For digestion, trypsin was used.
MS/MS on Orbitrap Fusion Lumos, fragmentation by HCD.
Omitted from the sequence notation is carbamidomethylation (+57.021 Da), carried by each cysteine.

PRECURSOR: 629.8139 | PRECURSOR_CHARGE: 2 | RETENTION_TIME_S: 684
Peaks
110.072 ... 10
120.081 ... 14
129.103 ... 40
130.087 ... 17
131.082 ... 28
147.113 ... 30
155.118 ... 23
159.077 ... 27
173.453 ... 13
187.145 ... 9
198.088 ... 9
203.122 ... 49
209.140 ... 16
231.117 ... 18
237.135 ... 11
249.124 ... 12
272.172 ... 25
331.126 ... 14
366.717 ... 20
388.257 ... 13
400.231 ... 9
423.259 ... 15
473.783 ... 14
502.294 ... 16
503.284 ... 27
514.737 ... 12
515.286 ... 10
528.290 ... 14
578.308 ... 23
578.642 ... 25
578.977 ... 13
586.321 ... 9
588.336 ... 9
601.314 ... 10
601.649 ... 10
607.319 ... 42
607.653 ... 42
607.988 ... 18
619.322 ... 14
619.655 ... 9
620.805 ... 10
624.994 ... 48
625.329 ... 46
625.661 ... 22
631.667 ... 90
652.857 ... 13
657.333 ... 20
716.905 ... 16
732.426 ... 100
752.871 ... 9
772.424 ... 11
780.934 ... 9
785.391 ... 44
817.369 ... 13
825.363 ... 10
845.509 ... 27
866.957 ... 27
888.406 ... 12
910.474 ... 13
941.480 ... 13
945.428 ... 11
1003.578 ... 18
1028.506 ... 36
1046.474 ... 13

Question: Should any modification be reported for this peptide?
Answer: Negative.

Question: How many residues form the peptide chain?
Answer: Residues: 11.

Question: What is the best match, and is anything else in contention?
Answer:
1) VMSGVQEQQPR | firm, 99%

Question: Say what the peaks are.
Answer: 203.122: a2; 785.391: y6; 1028.506: y9; 272.172: y2; 657.333: y5; 231.117: b2; 528.290: y4; 941.480: y8; 620.805: parent-H2O^2; 400.231: y3

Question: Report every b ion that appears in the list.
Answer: b2.

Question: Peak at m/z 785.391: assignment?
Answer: The peak at m/z 785.391 is assigned to y6, which represents the last 6 residues (QEQQPR), charge 1+.

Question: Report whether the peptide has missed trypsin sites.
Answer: No missed sites.

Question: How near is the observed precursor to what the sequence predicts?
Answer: Calculated m/z 629.8141 implies an error of -0.3 ppm.